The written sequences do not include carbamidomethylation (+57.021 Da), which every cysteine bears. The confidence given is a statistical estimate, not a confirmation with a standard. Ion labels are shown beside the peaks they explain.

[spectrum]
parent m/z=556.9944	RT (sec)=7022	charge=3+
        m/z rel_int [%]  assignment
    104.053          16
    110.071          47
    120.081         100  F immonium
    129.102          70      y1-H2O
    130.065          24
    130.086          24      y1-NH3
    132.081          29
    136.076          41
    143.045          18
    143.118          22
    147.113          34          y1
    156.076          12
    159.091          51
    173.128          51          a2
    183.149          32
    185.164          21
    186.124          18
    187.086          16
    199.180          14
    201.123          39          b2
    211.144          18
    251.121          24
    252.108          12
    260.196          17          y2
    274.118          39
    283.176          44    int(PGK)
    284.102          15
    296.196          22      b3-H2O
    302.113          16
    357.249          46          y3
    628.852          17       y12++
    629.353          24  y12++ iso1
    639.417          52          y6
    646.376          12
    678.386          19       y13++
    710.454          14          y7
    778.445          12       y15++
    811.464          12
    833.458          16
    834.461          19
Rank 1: ISIVGLNDFAPGKPLK
Reliability: 0.99
Chemical formula: C78H129N19O21 | Calculated mass: 1667.9610 Da | Share of listed intensity explained: 52% | Cleavages seen: 9 of 15 | Neutral mass: 1667.961 Da | Order not shown by the fragments: G5-F9, P11-K13

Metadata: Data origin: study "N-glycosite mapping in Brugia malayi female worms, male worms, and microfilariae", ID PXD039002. The specimen is from Brugia malayi. The sample: material: microfilariae; time: microfilariae; treatment: PNGase F deglycosylation in 18O water; extract: total tryptic peptides (no enrichment). Protein digestion was performed with trypsin. MS2 spectra: HCD, acquired on Q Exactive.